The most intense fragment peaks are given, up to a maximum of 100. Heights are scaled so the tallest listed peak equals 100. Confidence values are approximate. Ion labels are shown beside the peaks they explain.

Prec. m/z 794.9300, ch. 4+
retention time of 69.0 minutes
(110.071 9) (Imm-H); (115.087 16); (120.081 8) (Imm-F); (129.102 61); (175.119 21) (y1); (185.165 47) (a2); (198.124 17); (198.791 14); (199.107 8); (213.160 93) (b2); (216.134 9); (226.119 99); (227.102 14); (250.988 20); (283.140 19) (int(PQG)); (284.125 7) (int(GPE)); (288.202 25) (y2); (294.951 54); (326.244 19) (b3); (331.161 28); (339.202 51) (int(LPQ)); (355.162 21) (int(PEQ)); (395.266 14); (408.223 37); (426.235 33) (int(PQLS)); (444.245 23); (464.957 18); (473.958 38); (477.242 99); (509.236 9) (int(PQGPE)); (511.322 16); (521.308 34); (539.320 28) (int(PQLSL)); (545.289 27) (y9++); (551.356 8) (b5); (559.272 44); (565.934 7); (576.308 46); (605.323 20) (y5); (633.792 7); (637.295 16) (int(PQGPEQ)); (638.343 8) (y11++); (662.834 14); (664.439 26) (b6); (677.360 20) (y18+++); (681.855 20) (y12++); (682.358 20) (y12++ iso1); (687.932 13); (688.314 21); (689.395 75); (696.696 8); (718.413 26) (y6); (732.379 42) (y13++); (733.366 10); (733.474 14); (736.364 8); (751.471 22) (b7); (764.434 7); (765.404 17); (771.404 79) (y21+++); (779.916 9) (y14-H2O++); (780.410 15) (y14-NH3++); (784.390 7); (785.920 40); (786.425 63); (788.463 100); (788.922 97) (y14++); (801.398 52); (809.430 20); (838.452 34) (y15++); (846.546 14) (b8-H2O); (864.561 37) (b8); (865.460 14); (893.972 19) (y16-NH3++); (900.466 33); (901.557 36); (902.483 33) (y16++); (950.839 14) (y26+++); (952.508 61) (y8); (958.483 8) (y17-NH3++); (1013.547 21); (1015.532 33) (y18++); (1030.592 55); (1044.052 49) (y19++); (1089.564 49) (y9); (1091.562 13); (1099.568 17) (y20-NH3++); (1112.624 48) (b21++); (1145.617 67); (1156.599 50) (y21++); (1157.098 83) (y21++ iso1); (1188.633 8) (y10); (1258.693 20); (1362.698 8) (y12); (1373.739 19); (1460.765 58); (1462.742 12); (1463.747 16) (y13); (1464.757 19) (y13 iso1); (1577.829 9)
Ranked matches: {"VLLPQLSLPQGPEQVLTSSVHSFLSTELR isolated at M+1": 0.70, "VLLPQLSLPQ(+0.98)GPEQVLTSSVHSFLSTELR": 0.20}
Protein match: KN motif and ankyrin repeat domain-containing protein 4 (KANK4, Q5T7N3) | Residues: 472-500 | Taxon: Homo sapiens

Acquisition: Organism(s): Homo sapiens. Peptides were generated by digestion with trypsin. For these spectra the fragmentation method was HCD.